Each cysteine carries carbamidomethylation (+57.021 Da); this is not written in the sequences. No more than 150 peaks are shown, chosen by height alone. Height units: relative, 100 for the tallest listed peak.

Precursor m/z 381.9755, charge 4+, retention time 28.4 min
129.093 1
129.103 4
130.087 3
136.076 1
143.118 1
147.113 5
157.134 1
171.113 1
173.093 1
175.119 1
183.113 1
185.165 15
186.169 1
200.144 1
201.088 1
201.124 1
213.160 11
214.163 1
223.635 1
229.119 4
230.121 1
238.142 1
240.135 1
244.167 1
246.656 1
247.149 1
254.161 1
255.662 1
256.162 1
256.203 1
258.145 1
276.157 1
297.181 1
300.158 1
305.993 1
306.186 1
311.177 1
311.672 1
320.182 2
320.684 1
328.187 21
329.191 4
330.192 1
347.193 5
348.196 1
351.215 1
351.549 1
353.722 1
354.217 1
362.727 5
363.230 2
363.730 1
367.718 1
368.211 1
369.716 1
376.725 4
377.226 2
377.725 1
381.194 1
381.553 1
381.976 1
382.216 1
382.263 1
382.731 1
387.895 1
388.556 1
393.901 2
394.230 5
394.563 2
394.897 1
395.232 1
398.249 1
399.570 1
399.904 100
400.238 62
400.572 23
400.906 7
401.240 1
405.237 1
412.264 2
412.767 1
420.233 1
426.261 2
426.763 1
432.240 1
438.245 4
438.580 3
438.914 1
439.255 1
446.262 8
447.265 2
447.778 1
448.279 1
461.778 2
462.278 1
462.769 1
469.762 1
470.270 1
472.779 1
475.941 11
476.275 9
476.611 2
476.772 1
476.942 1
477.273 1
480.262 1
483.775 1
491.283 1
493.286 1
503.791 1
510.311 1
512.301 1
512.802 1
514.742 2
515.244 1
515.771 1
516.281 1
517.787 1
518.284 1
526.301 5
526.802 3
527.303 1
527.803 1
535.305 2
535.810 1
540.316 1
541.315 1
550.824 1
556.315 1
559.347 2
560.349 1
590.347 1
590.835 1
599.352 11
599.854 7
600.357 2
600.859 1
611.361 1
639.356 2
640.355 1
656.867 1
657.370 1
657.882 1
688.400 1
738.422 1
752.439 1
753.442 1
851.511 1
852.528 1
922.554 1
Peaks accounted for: y1-H2O at 129.10; y1-NH3 at 130.09; int. VA-CO at 143.12; y1 at 147.11; int. VA at 171.11; int. AE-CO at 173.09; a2 at 185.17; a2 M+1 at 186.17; int. AE at 201.09; int. ID-CO at 201.12; b2 at 213.16; b2 M+1 at 214.16; y4^2 at 223.64; int. ID at 229.12; int. ID M+1 at 230.12; int. PR at 254.16; y2-H2O at 258.15; y2 at 276.16; int. VAE at 300.16; b3 at 328.19; b3 M+1 at 329.19; b3 M+2 at 330.19; y3 at 347.19; y3 M+1 at 348.20; precursor^4 at 381.98; y10^3 at 399.90; y10^3 M+1 at 400.24; y10^3 M+2 at 400.57; y10^3 M+3 at 400.91; y11^3 at 438.25; y11^3 M+1 at 438.58; y11^3 M+2 at 438.91; y4 at 446.26; y4 M+1 at 447.27; y8^2 at 472.78; y12^3 at 475.94; y12^3 M+1 at 476.28; y12^3 M+2 at 476.61; y12^3 M+3 at 476.94; b8^2 at 483.78; b9^2 at 540.32; y9^2 at 550.82; y5 at 559.35; y5 M+1 at 560.35; y10-H2O^2 at 590.35; y10-NH3^2 at 590.84; y10^2 at 599.35; y10^2 M+1 at 599.85; y10^2 M+2 at 600.36; y10^2 M+3 at 600.86; int. PRKQE at 639.36; int. PRKQE M+1 at 640.36; y11^2 at 656.87; y11^2 M+1 at 657.37; int. PRKQEI at 752.44; int. PRKQEI M+1 at 753.44
ID: VIDPRKQEIVAEK
Match probability: 99%
Explained intensity: 81%; Organism: Homo sapiens; Neutral mass: 1523.873 Da; Residues the ladder does not order: K6-E8

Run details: The sample comes from Homo sapiens. Digestion: trypsin. Fragmented using HCD.